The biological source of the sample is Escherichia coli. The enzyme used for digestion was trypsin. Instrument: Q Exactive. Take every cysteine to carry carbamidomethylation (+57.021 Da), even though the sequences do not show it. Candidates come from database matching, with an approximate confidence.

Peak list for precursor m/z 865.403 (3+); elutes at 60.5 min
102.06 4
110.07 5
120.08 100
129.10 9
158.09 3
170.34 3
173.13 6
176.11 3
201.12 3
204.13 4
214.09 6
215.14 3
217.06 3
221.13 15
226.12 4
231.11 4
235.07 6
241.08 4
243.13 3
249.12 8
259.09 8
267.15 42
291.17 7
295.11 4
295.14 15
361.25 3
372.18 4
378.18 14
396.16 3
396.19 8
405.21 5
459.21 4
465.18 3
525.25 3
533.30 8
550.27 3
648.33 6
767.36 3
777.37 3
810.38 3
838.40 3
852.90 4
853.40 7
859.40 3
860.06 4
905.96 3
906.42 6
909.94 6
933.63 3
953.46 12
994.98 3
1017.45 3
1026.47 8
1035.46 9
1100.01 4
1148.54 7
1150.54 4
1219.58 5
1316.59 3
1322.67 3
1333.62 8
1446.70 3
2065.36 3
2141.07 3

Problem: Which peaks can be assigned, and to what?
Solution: 204.13 y2 | 291.17 y3 | 405.21 y4 | 533.30 y5 | 648.33 y6 | 777.37 y7 | 906.42 y8 | 1035.46 y9 | 1148.54 y10 | 1219.58 y11 | 1333.62 y12 | 1446.70 y13 | 852.90 y15^2 | 1026.47 y18^2 | 1100.01 y19^2 | 1150.54 y20^2 | 767.36 y20^3 | 295.14 b2 | 396.19 b3 | 129.10 y1-H2O | 1017.45 y9-H2O | 1316.59 y12-NH3 | 378.18 b3-H2O | 525.25 b4-H2O | 267.15 a2 | 859.40 precursor-H2O^3 | 173.13 int. SI-CO | 201.12 int. SI | 215.14 int. IE-CO | 217.06 int. M(ox)S-H2O | 221.13 int. FT-CO | 231.11 int. FT-H2O | 235.07 int. M(ox)S | 241.08 int. EE-H2O | 243.13 int. IE | 249.12 int. FT | 259.09 int. EE | 295.11 int. FM(ox) | 372.18 int. IEE | 396.16 int. TFM(ox) | 459.21 int. SIEE | 102.06 imm(E) | 120.08 imm(F) | 853.40 y15^2 iso1

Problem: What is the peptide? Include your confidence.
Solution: FFTFM(ox)SIEEINALEEEDKNSGK (confident)